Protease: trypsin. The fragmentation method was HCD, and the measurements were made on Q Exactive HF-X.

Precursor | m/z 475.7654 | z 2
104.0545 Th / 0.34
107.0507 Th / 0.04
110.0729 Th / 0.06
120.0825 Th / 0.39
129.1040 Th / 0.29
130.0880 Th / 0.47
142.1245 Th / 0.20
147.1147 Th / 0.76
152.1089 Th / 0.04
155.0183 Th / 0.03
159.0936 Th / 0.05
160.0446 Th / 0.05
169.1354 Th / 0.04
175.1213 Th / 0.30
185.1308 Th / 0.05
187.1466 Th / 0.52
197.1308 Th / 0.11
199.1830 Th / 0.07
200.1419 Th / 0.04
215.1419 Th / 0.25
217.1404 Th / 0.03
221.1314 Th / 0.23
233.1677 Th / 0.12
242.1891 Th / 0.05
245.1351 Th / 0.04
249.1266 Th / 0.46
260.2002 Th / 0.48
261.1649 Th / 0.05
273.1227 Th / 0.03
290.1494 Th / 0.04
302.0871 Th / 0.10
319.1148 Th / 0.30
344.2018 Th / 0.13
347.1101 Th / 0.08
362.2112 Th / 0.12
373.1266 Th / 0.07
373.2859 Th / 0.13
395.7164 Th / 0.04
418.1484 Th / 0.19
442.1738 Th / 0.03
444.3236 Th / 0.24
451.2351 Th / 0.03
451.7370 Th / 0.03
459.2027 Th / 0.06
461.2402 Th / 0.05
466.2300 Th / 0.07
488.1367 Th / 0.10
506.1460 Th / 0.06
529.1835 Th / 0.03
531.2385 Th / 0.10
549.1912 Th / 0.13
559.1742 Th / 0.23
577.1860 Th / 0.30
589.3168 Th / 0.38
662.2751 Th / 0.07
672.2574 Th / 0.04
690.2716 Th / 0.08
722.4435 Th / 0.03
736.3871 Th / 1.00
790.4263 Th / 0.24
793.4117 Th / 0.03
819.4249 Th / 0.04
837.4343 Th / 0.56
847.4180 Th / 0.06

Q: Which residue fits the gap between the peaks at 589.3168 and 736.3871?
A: The spacing comes out at 147.0703. That corresponds to phenylalanine (F), residue mass 147.0684.

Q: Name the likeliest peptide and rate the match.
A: ITFLWDR
Estimated probability: 0.98
Could also be: none found

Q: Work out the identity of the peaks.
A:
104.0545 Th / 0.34 [?]
107.0507 Th / 0.04 [?]
110.0729 Th / 0.06 [?]
120.0825 Th / 0.39 [imm. F]
129.1040 Th / 0.29 [?]
130.0880 Th / 0.47 [?]
142.1245 Th / 0.20 [?]
147.1147 Th / 0.76 [?]
152.1089 Th / 0.04 [?]
155.0183 Th / 0.03 [?]
159.0936 Th / 0.05 [imm. W]
160.0446 Th / 0.05 [?]
169.1354 Th / 0.04 [?]
175.1213 Th / 0.30 [y1]
185.1308 Th / 0.05 [?]
187.1466 Th / 0.52 [a2]
197.1308 Th / 0.11 [b2-H2O]
199.1830 Th / 0.07 [?]
200.1419 Th / 0.04 [?]
215.1419 Th / 0.25 [b2]
217.1404 Th / 0.03 [?]
221.1314 Th / 0.23 [?]
233.1677 Th / 0.12 [?]
242.1891 Th / 0.05 [?]
245.1351 Th / 0.04 [?]
249.1266 Th / 0.46 [?]
260.2002 Th / 0.48 [?]
261.1649 Th / 0.05 [?]
273.1227 Th / 0.03 [y2-NH3]
290.1494 Th / 0.04 [y2]
302.0871 Th / 0.10 [?]
319.1148 Th / 0.30 [?]
344.2018 Th / 0.13 [b3-H2O]
347.1101 Th / 0.08 [?]
362.2112 Th / 0.12 [b3]
373.1266 Th / 0.07 [?]
373.2859 Th / 0.13 [?]
395.7164 Th / 0.04 [?]
418.1484 Th / 0.19 [?]
442.1738 Th / 0.03 [?]
444.3236 Th / 0.24 [?]
451.2351 Th / 0.03 [?]
451.7370 Th / 0.03 [?]
459.2027 Th / 0.06 [y3-NH3]
461.2402 Th / 0.05 [?]
466.2300 Th / 0.07 [?]
488.1367 Th / 0.10 [?]
506.1460 Th / 0.06 [?]
529.1835 Th / 0.03 [?]
531.2385 Th / 0.10 [?]
549.1912 Th / 0.13 [?]
559.1742 Th / 0.23 [?]
577.1860 Th / 0.30 [?]
589.3168 Th / 0.38 [y4]
662.2751 Th / 0.07 [?]
672.2574 Th / 0.04 [?]
690.2716 Th / 0.08 [?]
722.4435 Th / 0.03 [?]
736.3871 Th / 1.00 [y5]
790.4263 Th / 0.24 [?]
793.4117 Th / 0.03 [?]
819.4249 Th / 0.04 [y6-H2O]
837.4343 Th / 0.56 [y6]
847.4180 Th / 0.06 [?]